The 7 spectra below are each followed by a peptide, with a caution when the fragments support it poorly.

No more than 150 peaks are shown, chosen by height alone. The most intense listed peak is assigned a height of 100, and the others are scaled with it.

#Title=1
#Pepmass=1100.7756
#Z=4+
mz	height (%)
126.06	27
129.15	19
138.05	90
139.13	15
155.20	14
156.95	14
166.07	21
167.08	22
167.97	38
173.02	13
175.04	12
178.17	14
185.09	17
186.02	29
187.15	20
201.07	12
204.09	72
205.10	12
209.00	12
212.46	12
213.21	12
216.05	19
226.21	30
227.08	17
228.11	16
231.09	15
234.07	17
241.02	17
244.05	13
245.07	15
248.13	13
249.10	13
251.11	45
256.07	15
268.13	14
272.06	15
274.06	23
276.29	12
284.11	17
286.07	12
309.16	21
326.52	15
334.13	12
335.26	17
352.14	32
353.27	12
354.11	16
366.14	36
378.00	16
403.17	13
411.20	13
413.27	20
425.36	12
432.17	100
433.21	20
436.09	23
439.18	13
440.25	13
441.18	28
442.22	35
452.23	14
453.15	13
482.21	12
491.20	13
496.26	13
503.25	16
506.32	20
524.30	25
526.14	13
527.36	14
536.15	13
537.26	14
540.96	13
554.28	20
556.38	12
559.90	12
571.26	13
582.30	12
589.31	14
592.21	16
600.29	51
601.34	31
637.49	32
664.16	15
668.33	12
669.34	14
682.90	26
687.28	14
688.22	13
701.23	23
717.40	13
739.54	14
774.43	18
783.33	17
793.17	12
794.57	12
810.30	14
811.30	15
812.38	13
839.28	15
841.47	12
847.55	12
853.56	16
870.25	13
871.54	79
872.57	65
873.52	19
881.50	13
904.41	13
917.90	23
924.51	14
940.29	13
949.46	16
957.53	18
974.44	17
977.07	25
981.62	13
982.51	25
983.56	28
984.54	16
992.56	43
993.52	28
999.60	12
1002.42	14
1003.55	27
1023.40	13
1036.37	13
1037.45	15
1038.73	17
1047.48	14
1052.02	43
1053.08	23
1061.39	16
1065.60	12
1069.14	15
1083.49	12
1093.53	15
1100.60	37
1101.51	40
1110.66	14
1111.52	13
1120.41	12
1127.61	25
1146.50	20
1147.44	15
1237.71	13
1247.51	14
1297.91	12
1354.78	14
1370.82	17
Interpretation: unassigned

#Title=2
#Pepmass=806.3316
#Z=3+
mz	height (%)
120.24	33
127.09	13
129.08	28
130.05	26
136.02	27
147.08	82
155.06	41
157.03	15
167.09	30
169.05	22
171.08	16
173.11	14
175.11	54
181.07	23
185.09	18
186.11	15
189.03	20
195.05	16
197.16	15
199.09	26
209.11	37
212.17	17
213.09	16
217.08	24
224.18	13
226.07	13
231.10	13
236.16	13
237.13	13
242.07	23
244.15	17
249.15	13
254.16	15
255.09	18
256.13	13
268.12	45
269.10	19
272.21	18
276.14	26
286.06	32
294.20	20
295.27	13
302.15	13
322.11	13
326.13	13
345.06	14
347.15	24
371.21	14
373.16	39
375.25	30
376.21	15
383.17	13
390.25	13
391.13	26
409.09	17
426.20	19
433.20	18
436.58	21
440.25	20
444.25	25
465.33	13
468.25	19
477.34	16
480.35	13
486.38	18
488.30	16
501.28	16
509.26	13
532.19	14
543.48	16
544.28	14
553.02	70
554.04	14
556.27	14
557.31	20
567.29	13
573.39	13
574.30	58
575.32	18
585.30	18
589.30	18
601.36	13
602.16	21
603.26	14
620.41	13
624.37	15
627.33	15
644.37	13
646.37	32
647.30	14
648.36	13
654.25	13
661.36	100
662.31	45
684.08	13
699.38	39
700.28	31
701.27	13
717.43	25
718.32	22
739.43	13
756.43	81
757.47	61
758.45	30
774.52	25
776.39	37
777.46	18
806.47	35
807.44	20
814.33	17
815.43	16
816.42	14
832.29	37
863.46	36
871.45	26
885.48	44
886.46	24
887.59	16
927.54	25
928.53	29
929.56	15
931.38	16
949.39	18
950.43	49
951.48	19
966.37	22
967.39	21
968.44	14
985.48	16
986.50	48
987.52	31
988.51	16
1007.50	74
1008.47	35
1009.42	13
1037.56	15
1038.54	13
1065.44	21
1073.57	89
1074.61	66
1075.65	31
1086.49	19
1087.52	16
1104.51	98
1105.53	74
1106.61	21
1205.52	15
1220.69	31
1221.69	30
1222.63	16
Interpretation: EPSSPGTDDVFT[Phospho]PGSSDSPSSQR (likely, 70%); alternatively EPSS[Phospho]PGTDDVFTPGSSDSPSSQR (long shot, 15%); alternatively EPS[Phospho]SPGTDDVFTPGSSDSPSSQR (long shot, 5%)
Protein: Sodium/hydrogen exchanger 1 (Slc9a1, Q61165)
Protein's organism: Mus musculus
Fragment matches (best match): 175.11 (y1), 390.25 (y3), 477.34 (y4), 574.30 (y5), 661.36 (y6), 776.39 (y7), 863.46 (y8), 950.43 (y9), 1007.50 (y10), 1104.51 (y11), 553.02 (y11++), 985.48 (b10), 556.27 (y5-H2O), 557.31 (y5-NH3), 209.11 (b2-H2O), 383.17 (b4-H2O), 199.09 (a2), 120.24 (F immonium), 575.32 (y5 isotope), 662.31 (y6 isotope), 777.46 (y7 isotope), 951.48 (y9 isotope), 1008.47 (y10 isotope), 1105.53 (y11 isotope)

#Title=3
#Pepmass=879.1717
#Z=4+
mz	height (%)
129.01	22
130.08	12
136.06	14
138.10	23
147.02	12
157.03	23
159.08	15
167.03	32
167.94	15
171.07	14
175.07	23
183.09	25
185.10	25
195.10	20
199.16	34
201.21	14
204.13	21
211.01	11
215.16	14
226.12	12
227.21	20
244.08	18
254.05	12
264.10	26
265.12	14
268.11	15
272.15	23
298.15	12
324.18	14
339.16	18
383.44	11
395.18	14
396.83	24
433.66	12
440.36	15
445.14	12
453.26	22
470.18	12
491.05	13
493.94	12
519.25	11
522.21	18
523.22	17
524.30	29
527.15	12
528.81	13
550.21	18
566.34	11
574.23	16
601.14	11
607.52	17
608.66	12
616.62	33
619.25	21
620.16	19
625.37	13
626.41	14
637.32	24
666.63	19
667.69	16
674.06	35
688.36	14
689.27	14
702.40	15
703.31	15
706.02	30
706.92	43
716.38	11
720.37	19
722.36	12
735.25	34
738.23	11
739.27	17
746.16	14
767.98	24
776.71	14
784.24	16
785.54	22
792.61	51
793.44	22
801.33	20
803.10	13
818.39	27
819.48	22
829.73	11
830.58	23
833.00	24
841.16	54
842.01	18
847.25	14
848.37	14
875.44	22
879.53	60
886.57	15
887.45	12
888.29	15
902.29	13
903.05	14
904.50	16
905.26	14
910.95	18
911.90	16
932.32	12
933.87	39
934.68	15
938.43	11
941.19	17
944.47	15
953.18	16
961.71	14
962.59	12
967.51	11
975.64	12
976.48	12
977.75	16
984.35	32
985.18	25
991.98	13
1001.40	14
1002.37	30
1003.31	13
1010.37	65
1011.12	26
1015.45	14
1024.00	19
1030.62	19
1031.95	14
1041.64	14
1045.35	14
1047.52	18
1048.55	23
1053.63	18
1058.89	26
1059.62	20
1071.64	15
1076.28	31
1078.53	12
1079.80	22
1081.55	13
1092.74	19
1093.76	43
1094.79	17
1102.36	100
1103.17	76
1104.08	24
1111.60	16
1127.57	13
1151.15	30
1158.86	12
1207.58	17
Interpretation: not identified

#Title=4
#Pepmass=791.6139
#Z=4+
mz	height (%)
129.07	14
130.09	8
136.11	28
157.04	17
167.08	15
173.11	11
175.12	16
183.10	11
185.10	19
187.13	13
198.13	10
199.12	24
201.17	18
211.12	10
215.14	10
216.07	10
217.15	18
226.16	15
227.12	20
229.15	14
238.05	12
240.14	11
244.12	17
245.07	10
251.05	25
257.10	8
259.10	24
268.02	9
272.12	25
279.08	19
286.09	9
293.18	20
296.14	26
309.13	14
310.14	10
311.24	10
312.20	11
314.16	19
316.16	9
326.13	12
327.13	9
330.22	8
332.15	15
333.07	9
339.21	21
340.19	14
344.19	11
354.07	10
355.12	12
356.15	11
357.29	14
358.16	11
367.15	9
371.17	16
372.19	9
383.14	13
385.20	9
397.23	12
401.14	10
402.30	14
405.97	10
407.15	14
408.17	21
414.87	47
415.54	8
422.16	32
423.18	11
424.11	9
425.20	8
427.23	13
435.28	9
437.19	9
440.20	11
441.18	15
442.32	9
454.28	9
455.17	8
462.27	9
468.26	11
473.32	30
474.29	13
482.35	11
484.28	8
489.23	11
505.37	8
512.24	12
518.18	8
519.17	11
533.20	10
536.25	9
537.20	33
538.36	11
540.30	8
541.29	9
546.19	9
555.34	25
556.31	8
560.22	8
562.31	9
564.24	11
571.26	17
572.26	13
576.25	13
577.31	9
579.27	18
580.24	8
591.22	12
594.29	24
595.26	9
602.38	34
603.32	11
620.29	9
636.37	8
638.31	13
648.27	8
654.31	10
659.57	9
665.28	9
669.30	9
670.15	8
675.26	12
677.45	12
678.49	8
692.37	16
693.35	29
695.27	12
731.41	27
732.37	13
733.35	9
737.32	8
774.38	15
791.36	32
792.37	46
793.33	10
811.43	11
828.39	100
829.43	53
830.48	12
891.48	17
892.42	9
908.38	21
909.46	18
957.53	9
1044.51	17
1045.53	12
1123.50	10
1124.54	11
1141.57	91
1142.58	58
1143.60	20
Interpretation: ATT[Phospho]PQLTDVSEDLDQQSLPSEPEEALNR (very likely, 90%)
Mods: phosphorylation on T3
Protein: Reticulophagy regulator 2 (Retreg2, Q6NS82)
Protein's organism: Mus musculus
Fragment matches: 175.12 (y1), 402.30 (y3), 473.32 (y4), 602.38 (y5), 731.41 (y6), 828.39 (y7), 414.87 (y7++), 957.53 (y8), 1044.51 (y9), 1141.57 (y10), 173.11 (b2), 354.07 (b3), 579.27 (b5), 692.37 (b6), 908.38 (b8), 811.43 (y7-NH3), 326.13 (a3), 474.29 (y4 isotope), 580.24 (b5 isotope), 603.32 (y5 isotope), 732.37 (y6 isotope), 829.43 (y7 isotope), 1045.53 (y9 isotope), 1142.58 (y10 isotope)

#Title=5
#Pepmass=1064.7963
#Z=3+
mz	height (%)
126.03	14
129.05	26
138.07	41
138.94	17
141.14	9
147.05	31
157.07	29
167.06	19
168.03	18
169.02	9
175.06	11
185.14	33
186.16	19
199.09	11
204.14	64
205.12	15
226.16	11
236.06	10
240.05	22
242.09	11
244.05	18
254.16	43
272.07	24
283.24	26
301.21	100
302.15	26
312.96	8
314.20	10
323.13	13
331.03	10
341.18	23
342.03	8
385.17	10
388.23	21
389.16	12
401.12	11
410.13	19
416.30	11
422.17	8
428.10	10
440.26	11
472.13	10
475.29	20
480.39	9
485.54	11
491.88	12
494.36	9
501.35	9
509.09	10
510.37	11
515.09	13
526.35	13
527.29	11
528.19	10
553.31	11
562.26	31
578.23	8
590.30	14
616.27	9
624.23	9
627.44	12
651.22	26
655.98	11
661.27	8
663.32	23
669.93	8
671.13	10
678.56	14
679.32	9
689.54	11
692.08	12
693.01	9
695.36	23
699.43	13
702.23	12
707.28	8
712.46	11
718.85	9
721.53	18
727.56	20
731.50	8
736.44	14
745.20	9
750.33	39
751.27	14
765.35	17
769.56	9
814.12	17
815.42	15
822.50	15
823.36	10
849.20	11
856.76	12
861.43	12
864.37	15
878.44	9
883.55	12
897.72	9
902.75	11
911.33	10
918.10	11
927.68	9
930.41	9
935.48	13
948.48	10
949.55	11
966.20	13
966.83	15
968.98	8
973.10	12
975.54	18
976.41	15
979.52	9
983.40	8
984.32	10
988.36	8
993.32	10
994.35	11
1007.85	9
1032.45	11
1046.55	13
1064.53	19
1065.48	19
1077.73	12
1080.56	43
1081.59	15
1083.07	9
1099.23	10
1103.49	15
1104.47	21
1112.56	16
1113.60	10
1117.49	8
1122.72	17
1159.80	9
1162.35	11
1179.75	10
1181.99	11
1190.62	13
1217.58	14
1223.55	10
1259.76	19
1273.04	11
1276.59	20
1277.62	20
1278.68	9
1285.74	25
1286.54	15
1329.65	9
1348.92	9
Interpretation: no peptide assigned

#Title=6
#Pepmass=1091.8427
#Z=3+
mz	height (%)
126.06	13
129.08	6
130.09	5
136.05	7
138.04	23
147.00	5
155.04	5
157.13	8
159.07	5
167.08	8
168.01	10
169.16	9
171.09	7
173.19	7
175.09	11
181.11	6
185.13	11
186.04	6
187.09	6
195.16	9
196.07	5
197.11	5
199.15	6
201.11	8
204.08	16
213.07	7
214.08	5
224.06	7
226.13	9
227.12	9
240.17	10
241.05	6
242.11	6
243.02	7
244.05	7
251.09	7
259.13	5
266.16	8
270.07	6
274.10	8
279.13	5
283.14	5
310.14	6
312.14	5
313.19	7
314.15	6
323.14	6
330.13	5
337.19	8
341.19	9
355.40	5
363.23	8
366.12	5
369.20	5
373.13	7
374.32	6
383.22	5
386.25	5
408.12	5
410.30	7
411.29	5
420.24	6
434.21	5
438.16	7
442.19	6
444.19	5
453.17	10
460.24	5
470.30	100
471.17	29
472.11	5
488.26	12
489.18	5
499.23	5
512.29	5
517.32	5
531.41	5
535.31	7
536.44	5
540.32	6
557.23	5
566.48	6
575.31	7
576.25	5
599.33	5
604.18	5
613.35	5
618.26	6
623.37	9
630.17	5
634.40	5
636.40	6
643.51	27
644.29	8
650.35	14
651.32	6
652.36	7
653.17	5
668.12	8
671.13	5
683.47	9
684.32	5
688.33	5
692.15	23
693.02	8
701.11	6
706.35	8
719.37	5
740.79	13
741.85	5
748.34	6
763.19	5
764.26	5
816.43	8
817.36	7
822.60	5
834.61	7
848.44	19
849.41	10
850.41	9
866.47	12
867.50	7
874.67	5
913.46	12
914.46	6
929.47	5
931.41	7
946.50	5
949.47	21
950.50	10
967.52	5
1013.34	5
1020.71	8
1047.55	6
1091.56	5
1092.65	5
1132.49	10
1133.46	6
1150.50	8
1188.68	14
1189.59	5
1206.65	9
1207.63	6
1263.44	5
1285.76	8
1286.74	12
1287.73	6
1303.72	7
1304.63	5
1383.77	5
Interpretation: SPGAFDMSGVGGSLAESVGSPPPAATPTPT[Phospho]PPTR (likely, 65%); alternatively SPGAFDMSGVGGSLAESVGSPPPAAT[Phospho]PTPTPPTR (long shot, 25%); alternatively SPGAFDMSGVGGSLAESVGSPPPAATPT[Phospho]PTPPTR (long shot, 5%)
Protein: Epsin-1 (Epn1, Q80VP1)
Protein's organism: Mus musculus
Fragment matches (best match): 175.09 (y1), 470.30 (y4), 748.34 (y6), 849.41 (y7), 946.50 (y8), 1047.55 (y9), 1286.74 (y12), 1383.77 (y13), 185.13 (b2), 242.11 (b3), 313.19 (b4), 460.24 (b5), 575.31 (b6), 706.35 (b7), 949.47 (b10), 1150.50 (b13), 453.17 (y4-NH3), 650.35 (y6-H3PO4), 848.44 (y8-H3PO4), 929.47 (y8-NH3), 1188.68 (y12-H3PO4), 1285.76 (y13-H3PO4), 643.51 (y13-H3PO4++), 167.08 (b2-H2O), 442.19 (b5-H2O), 557.23 (b6-H2O), 688.33 (b7-H2O), 931.41 (b10-H2O), 1132.49 (b13-H2O), 157.13 (a2 or y1-H2O), 471.17 (y4 isotope), 950.50 (b10 isotope), 1133.46 (b13-H2O isotope), 1287.73 (y12 isotope)

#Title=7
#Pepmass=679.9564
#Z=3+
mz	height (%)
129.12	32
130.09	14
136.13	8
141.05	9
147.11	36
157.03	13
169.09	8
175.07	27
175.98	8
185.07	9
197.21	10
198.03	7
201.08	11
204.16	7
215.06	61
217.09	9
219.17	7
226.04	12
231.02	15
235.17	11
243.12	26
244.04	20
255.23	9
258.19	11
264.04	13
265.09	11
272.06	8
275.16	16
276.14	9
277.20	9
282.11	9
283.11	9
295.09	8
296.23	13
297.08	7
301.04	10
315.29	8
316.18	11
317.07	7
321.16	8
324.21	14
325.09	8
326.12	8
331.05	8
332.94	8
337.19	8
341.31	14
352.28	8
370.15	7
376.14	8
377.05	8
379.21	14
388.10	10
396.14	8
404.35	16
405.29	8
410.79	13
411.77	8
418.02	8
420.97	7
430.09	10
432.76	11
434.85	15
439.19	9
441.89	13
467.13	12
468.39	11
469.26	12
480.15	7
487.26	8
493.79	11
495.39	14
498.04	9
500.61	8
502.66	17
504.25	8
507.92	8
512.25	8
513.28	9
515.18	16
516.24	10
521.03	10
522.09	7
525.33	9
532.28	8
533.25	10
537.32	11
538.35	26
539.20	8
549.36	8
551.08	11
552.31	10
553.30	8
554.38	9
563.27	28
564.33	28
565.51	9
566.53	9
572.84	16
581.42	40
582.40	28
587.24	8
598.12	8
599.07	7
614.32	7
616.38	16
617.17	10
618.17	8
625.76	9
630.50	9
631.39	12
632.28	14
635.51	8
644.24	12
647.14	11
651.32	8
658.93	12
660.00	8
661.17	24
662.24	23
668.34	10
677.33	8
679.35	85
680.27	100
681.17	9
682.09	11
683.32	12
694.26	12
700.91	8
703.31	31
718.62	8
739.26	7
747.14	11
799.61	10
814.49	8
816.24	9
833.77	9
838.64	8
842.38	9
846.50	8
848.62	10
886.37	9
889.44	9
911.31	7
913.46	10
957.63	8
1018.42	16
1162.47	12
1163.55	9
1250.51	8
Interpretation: unidentified

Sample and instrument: The sample under study is from Mus musculus. Data acquired on Orbitrap Fusion Lumos. MS2 resolution: low (0.5 m/z tolerance).